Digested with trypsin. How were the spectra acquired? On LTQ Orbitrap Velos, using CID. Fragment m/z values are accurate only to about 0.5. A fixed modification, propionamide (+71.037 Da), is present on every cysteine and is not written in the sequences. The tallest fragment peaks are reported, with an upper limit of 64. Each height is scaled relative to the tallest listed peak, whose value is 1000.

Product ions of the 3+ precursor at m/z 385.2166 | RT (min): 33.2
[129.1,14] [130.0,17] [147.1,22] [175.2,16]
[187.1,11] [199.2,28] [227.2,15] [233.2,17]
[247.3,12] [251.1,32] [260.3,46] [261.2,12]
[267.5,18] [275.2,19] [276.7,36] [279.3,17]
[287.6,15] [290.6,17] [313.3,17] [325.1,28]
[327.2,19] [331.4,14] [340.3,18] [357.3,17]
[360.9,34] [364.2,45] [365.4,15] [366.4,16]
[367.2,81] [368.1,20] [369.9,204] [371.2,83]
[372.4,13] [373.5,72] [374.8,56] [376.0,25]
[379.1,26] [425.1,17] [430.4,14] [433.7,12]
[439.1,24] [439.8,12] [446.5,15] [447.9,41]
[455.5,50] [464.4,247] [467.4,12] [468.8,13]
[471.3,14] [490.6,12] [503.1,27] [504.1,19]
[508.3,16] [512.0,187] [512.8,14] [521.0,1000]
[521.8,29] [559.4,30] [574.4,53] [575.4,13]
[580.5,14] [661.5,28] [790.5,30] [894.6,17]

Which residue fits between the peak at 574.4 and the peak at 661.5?
That is a gap of 87.1, so it matches serine (S) (residue mass 87.0).

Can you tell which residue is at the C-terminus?
K, lysine.

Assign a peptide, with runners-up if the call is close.
LLHESWQIK (very strong)

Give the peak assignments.
y1 147.1
y2 260.3
y4 574.4
y5 661.5
y6 790.5
y7++ 464.4
y8++ 521.0
b3 364.2
b7++ 447.9
y3-NH3 371.2
y7-H2O++ 455.5
y8-H2O++ 512.0
b6-H2O++ 374.8
a2 199.2
b3 isotope 365.4
y3-NH3 isotope 372.4
y4 isotope 575.4

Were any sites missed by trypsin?
Count: 0.

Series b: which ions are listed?
b3 and b7.